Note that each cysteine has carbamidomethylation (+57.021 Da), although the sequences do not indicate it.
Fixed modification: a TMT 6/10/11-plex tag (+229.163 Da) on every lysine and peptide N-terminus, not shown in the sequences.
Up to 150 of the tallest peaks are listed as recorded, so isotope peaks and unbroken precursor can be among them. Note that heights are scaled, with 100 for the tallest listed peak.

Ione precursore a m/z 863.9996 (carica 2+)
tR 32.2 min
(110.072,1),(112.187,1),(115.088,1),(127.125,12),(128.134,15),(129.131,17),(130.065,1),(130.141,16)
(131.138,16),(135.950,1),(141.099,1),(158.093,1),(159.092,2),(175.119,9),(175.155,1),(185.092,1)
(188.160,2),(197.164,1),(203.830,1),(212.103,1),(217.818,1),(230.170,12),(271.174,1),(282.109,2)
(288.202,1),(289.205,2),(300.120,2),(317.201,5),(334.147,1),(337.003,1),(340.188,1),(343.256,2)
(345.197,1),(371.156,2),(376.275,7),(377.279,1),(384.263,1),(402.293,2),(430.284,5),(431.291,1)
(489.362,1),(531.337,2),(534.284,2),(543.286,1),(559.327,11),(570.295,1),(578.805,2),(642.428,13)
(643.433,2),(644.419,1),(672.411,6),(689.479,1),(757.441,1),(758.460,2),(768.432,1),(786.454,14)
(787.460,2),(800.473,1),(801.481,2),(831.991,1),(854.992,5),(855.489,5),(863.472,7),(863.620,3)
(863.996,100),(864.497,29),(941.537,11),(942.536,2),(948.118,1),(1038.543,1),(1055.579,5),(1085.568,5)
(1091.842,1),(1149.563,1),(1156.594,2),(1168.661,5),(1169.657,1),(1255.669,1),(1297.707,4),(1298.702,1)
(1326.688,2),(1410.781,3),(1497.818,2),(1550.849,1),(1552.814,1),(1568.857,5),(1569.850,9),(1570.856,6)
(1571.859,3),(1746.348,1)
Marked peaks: [(127.13, "tag reporter"), (128.13, "tag reporter"), (129.13, "tag reporter"), (130.14, "tag reporter"), (131.14, "tag reporter"), (158.09, "y1-NH3"), (175.12, "y1"), (185.09, "internal-PS"), (212.10, "internal-NP"), (230.17, "whole tag"), (271.17, "y2-NH3"), (282.11, "internal-PSN[Deamidated]-H2O"), (288.20, "y2"), (289.21, "a1"), (300.12, "internal-PSN[Deamidated]"), (317.20, "b1"), (371.16, "internal-PSN[Deamidated]A"), (384.26, "y3-NH3"), (402.29, "a2"), (430.28, "b2"), (431.29, "b2 13C"), (531.34, "a3"), (559.33, "b3"), (642.43, "y6"), (643.43, "y6 13C"), (644.42, "a4"), (672.41, "b4"), (758.46, "a5"), (786.45, "b5"), (787.46, "b5 13C"), (854.99, "prec-H2O²⁺"), (855.49, "prec-H2O²⁺ 13C"), (864.00, "prec²⁺"), (864.50, "prec²⁺ 13C"), (941.54, "y9"), (942.54, "y9 13C"), (1055.58, "y10"), (1085.57, "b8"), (1156.59, "b9"), (1168.66, "y11"), (1169.66, "y11 13C"), (1255.67, "b10"), (1297.71, "y12"), (1298.70, "y12 13C"), (1410.78, "y13")]
First choice: SLELNPSN[Deamidated]AVALLR
How sure: 99%
Modifications: deamidation on N8
Molecular formula: C73[13C]4H132N19[15N]O24
Bonds covered: 10 of 13
Protein match: SGT1 homolog, MIS12 kinetochore complex assembly cochaperone (SUGT1, A0A8V0X843)
Location: 64-77
Observed mass: 1725.985 Da

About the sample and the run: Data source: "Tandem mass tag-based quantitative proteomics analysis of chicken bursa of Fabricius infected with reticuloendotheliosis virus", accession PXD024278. This sample is of Gallus gallus origin. The sample: strain: specific-pathogen-free chicken; material: bursa of Fabricius; fraction: 5. Protease used: trypsin. The measurements used Q Exactive Plus as the mass spectrometer and HCD for fragmentation.